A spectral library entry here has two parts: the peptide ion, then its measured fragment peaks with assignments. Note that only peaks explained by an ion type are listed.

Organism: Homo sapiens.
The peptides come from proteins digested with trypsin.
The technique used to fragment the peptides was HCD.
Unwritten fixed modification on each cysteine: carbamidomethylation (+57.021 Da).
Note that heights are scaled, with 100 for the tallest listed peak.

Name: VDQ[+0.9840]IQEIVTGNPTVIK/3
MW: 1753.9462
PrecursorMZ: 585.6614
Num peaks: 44
129.102 11 y1-H2O
130.086 4 y1-NH3
147.113 18 y1
159.076 4 int(TG)
173.128 8 int(VT-CO)
181.097 4 int(PT-H2O)
183.113 4 int(VT-H2O)
185.165 12 int(IV-CO)
187.108 12 a2
199.109 4 int(PT)
201.123 10 int(VT)
212.104 3 int(NP)
213.160 9 int(IV)
215.103 24 b2
242.149 7 int(IQ)
245.076 18 int(DQ[+0.9840])
258.108 17 int(QE)
260.197 11 y2
273.120 8 int(TGN)
280.165 4 int(PTV-H2O)
298.176 7 int(PTV)
344.145 23 b3
358.164 9 int(DQ[+0.9840]I)
359.264 5 y3
371.194 23 int(Q[+0.9840]IQ)
457.231 14 b4
460.313 3 y4
486.219 4 int(DQ[+0.9840]IQ)
500.236 8 int(Q[+0.9840]IQE)
557.366 52 y5
568.266 3 b5-NH3
671.407 18 y6
686.336 4 a6
696.320 9 b6-H2O
697.312 4 b6-NH3
714.330 48 b6
728.438 47 y7
809.403 7 b7-H2O
810.394 3 b7-NH3
812.451 7 y8-NH3
827.418 23 b7
829.479 100 y8
910.533 4 y9-H2O
928.549 49 y9
Estimated confidence: 0.90

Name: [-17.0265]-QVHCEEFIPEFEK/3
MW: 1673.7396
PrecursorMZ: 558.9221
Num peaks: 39
101.071 4 imm Q
102.055 18 imm E
110.071 6 imm H
120.081 77 imm F
129.102 25 y1-H2O
130.086 17 y1-NH3
147.113 28 y1
183.113 4 a2
183.149 2 int(IP-CO)
199.108 7 int(PE-CO)
211.144 4 int(IP)
227.103 24 int(PE)
249.124 4 int(EF-CO)
258.145 8 y2-H2O
259.109 2 int(EF-H2O)
276.157 8 y2
277.119 6 int(EF)
325.163 40 y5^2
348.167 16 b3
374.171 14 int(PEF)
374.639 6 b6-H2O^2
383.645 5 b6^2
419.121 4 int(CEE)
423.223 28 y3
480.203 4 a4
503.214 14 int(PEFE)
508.199 12 b4
534.257 4 y4-H2O
552.261 8 y4
556.179 2 int(HCEE)
609.244 2 a5
637.240 17 b5
649.319 100 y5
738.282 5 a6
762.399 4 y6
766.282 80 b6
885.356 14 a7
895.333 2 b7-H2O
913.350 48 b7
Estimated confidence: 0.99

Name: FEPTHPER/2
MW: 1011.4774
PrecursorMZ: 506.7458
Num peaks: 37
110.071 11 imm H
112.087 1 imm R-NH3
120.081 51 imm F
158.092 2 y1-NH3
171.113 8 int(PT-CO)
175.119 25 y1
181.097 2 int(PT-H2O)
199.108 7 int(PT)
211.119 2 int(TH-CO)
227.103 1 int(EP)
235.119 1 int(HP)
239.113 4 int(TH)
249.123 53 a2
260.635 1 y4-H2O^2
269.640 27 y4^2
277.118 13 b2
304.162 2 y2
318.156 8 int(PTH-H2O)
320.164 9 y5^2
336.166 7 int(PTH)
359.685 3 y6-H2O^2
368.690 37 y6^2
383.205 2 y3-H2O
384.187 8 y3-NH3
401.214 63 y3
424.206 10 y7-H2O^2
433.213 1 y7^2
521.244 2 y4-NH3
538.273 28 y4
562.263 2 int(PTHPE)
621.308 2 y5-H2O
639.321 22 y5
718.362 5 y6-H2O
719.346 5 y6-NH3
736.373 100 y6
847.401 2 y7-H2O
865.416 3 y7
Estimated confidence: 0.99

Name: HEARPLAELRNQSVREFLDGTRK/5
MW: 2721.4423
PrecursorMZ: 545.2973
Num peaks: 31
239.113 14 a2
247.627 23 b4^2
249.098 11 b2-H2O
267.109 24 b2
287.641 5 b5-NH3^2
391.886 5 b10^3
452.736 35 b8^2
461.283 44 y4
477.219 12 b4-NH3
494.245 5 b4
509.274 8 b9^2
541.697 28 precursor-H2O^5
541.893 86 precursor-NH3^5
542.094 100 precursor-NH3^5 M+1
542.293 60 precursor-NH3^5 M+2
542.490 32 precursor-NH3^5 M+3
558.299 10 y5-H2O
559.288 5 y5-NH3
561.300 5 y9^2
576.310 25 y5
607.002 48 y15^3
610.834 13 y10^2
645.344 6 y11-H2O^2
654.346 9 y11^2
673.695 19 y17^3
689.398 6 y6
743.741 24 y19^3
775.411 7 b7
836.453 6 y7
935.496 7 b16-NH3^2
965.505 5 y8
Estimated confidence: 0.99

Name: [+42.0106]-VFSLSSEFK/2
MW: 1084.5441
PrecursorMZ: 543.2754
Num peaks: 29
102.055 4 imm E
114.091 100 a1
120.080 26 imm F
129.102 8 y1-H2O
130.086 5 y1-NH3
147.113 12 y1
173.128 7 int(SL-CO)
183.112 2 int(SL-H2O)
201.124 7 int(SL)
207.114 2 int(FS-CO)
217.081 2 int(SE)
235.109 3 int(FS)
249.124 3 int(EF-CO)
259.110 2 int(EF-H2O)
261.160 65 a2
271.145 5 b2-H2O
276.173 3 y2-H2O
277.119 2 int(EF)
289.155 19 b2
294.181 26 y2
304.115 5 int(SSE)
358.175 12 b3-H2O
376.187 8 b3
510.254 9 y4
597.288 29 y5
710.372 20 y6
779.400 3 y7-H2O
797.403 86 y7
944.469 27 y8
Estimated confidence: 0.99

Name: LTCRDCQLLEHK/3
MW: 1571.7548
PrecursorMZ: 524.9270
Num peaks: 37
110.072 48 imm H
129.102 19 y1-H2O
130.086 15 y1-NH3
133.043 5 imm C(cam)
147.113 23 y1
187.144 45 a2
215.139 24 b2
249.098 11 int(EH-H2O)
266.162 32 y2-H2O
267.109 17 int(EH)
284.172 55 y2
380.191 9 int(LEH)
395.204 18 y3-H2O
413.216 16 y3
459.188 3 b7-NH3^2
467.697 6 b7^2
487.234 3 y11^3
508.288 7 y4-H2O
533.216 7 int(TCRD)
599.805 7 y9^2
639.382 29 y5
646.298 9 b5
670.815 18 y10-H2O^2
671.308 21 y10-NH3^2
679.819 66 y10^2
721.341 20 y11-H2O^2
721.836 36 y11-NH3^2
730.344 100 y11^2
750.416 7 y6-NH3
778.330 3 a6
806.334 14 b6
906.392 10 a7
927.474 5 y7
934.386 32 b7
1019.477 10 a8
1047.468 23 b8
1289.600 7 b10
Estimated confidence: 0.99